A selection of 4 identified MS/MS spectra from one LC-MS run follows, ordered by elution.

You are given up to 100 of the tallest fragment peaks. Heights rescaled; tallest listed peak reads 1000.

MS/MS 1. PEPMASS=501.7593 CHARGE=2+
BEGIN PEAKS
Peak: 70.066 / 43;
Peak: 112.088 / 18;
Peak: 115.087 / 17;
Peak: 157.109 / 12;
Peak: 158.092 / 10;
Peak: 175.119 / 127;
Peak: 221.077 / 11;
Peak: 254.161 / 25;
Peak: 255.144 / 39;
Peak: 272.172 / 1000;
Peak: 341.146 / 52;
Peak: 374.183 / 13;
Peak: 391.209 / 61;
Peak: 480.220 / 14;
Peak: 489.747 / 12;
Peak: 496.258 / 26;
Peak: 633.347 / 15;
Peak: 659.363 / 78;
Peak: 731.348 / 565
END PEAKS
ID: YARPGADPR, 0.90
Chemical formula: C43H67N15O13
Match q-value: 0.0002
Explained peaks: 272.172 [y(2)] | 731.348 [b(7)] | 175.119 [y(1)] | 391.209 [b(3)] | 341.146 [int(PGAD)] | 70.066 [imm(P)] | 255.144 [y(2)-NH3] | 254.161 [y(2)-H2O] | 112.088 [imm(R-NH3)] | 374.183 [b(3)-NH3] | 157.109 [y(1)-H2O] | 158.092 [y(1)-NH3]

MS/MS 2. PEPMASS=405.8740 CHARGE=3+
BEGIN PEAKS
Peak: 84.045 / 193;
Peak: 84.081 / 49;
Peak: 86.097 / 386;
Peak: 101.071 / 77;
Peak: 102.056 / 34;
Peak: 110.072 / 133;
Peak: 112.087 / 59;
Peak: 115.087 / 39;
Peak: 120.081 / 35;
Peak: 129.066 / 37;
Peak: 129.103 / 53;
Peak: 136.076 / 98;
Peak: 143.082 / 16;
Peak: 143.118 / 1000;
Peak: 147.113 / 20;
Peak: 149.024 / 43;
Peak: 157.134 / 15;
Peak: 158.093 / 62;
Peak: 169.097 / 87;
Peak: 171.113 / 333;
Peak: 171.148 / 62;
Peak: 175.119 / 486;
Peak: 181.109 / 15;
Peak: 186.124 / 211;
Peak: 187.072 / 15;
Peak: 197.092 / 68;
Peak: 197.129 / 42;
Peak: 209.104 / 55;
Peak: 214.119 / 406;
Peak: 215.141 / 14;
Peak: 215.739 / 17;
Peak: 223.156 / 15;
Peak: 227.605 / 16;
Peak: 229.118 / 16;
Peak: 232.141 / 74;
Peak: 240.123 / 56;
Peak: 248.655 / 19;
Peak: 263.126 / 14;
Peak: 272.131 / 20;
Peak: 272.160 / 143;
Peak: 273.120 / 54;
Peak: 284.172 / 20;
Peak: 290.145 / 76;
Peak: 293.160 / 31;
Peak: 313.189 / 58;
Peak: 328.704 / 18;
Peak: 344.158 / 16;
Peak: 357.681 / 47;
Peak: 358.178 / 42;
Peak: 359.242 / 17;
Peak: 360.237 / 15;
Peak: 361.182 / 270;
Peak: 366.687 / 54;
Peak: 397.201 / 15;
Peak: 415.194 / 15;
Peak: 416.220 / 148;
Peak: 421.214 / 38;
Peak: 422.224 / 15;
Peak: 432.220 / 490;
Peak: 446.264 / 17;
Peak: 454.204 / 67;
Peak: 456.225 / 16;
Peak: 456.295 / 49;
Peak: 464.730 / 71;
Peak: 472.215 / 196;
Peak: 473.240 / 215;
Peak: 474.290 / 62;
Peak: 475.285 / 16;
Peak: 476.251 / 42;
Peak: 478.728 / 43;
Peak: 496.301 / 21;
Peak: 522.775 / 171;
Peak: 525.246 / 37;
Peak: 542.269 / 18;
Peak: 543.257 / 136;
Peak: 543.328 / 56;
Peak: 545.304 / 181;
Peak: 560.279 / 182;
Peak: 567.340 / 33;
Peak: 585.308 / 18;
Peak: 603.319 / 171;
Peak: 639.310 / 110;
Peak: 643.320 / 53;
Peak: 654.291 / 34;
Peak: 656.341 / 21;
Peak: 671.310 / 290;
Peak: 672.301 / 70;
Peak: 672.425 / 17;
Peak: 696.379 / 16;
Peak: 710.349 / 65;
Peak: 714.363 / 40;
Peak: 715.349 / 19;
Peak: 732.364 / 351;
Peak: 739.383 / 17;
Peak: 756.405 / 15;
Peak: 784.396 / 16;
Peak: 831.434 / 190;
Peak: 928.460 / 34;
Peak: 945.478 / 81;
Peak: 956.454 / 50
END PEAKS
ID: ERADAQLAADR, 0.99
Chemical formula: C48H82N18O19
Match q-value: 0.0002
Explained peaks: 432.220 [y(4)] | 175.119 [y(1)] | 86.097 [imm(L/I)] | 671.310 [b(6)] | 361.182 [y(3)] | 472.215 [b(4)] | 84.045 [imm(E-H2O)] | 545.304 [y(5)] | 543.257 [b(5)] | 101.071 [imm(Q)] | 290.145 [y(2)] | 454.204 [b(4)-H2O] | 158.093 [y(1)-NH3] | 112.087 [imm(R-NH3)] | 313.189 [int(AQL)] | 273.120 [y(2)-NH3] | 643.320 [a(6)] | 421.214 [y(8)-H2O++] | 525.246 [b(5)-H2O] | 102.056 [a(1)] | 654.291 [b(6)-NH3] | 656.341 [y(6)-NH3] | 272.131 [b(5)++] | 784.396 [b(7)] | 344.158 [y(3)-NH3] | 227.605 [b(4)-H2O++] | 756.405 [a(7)] | 415.194 [y(4)-NH3] | 263.126 [b(5)-H2O++]

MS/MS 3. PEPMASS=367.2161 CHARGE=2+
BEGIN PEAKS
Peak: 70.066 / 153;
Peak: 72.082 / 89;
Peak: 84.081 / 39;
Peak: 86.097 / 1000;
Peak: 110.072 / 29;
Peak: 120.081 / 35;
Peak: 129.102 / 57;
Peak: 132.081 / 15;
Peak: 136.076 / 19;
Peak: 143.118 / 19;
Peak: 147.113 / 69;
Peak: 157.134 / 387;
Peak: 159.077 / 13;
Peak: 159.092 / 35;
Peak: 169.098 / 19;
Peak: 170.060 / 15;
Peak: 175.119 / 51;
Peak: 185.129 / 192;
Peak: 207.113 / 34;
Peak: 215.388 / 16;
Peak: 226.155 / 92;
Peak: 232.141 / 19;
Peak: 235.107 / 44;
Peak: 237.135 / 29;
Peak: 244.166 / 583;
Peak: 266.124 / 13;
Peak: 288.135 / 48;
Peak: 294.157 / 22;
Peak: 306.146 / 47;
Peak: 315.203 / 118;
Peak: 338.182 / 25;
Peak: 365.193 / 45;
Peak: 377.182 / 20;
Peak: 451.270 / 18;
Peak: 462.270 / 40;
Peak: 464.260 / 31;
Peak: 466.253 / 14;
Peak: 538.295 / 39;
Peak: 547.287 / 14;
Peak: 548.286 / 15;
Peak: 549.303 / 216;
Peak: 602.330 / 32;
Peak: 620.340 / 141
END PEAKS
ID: LASFAPK, 0.99
Chemical formula: C35H56N8O9
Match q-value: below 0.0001
Explained peaks: 86.097 [imm(L/I)] | 244.166 [y(2)] | 157.134 [a(2)] | 549.303 [y(5)] | 185.129 [b(2)] | 70.066 [imm(P)] | 620.340 [y(6)] | 315.203 [y(3)] | 226.155 [y(2)-H2O] | 147.113 [y(1)] | 129.102 [y(1)-H2O] | 288.135 [int(ASF-H2O)] | 306.146 [int(ASF)] | 235.107 [int(SF)] | 462.270 [y(4)] | 84.081 [imm(K-NH3)] | 120.081 [imm(F)] | 207.113 [int(SF-CO)] | 602.330 [y(6)-H2O] | 377.182 [int(ASFA)] | 169.098 [int(AP)] | 159.077 [int(AS)]

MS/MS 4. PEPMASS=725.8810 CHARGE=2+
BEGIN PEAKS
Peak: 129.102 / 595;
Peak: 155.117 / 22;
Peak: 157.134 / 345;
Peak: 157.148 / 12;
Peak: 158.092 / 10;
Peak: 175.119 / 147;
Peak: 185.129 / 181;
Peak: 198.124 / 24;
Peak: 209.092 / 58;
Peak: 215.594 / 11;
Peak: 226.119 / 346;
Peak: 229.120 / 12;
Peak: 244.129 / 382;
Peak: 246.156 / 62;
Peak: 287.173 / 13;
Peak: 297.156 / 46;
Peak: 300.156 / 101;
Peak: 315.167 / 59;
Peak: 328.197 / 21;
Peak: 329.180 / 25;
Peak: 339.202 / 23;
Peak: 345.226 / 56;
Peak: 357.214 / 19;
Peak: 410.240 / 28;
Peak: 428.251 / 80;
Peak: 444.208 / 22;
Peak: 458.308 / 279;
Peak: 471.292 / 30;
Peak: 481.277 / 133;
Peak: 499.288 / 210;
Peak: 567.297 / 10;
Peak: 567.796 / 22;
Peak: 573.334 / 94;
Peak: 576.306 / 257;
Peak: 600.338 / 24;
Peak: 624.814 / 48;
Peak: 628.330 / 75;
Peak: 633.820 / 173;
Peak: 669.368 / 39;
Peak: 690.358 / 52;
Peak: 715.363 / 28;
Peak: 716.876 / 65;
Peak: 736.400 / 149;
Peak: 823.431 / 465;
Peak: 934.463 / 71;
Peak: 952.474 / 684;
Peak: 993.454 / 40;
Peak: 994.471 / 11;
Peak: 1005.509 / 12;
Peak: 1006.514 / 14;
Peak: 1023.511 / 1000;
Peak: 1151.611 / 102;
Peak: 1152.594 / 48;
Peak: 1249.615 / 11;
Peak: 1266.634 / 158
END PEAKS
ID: ALDKAESYDIVAR, 0.99
Chemical formula: C63H103N17O22
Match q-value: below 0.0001
Explained peaks: 1023.511 [y(9)] | 952.474 [y(8)] | 823.431 [y(7)] | 244.129 [int(DK)] | 157.134 [a(2)] | 458.308 [y(4)] | 576.306 [y(10)++] | 499.288 [b(5)] | 185.129 [b(2)] | 633.820 [y(11)++] | 1266.634 [y(11)] | 736.400 [y(6)] | 175.119 [y(1)] | 481.277 [b(5)-H2O] | 1151.611 [y(10)] | 300.156 [b(3)] | 573.334 [y(5)] | 428.251 [b(4)] | 628.330 [b(6)] | 934.463 [y(8)-H2O] | 716.876 [precursor-H2O++] | 246.156 [y(2)] | 315.167 [int(DKA)] | 345.226 [y(3)] | 690.358 [y(12)++] | 624.814 [y(11)-H2O++] | 993.454 [b(9)] | 471.292 [a(5)] | 410.240 [b(4)-H2O] | 715.363 [b(7)] | 329.180 [int(KAE)] | 600.338 [a(6)] | 444.208 [int(DKAE)] | 567.796 [y(10)-NH3++] | 328.197 [y(3)-NH3] | 357.214 [int(LDK)] | 1006.514 [y(9)-H2O isotope] | 229.120 [int(LD)] | 1005.509 [y(9)-H2O] | 1249.615 [y(11)-NH3] | 158.092 [y(1)-NH3] | 567.297 [y(10)-H2O++]

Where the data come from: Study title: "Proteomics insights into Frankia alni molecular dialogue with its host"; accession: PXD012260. Biological source: Frankia alni ACN14a. The peptides come from proteins digested with trypsin. The mass spectrometer was Q Exactive.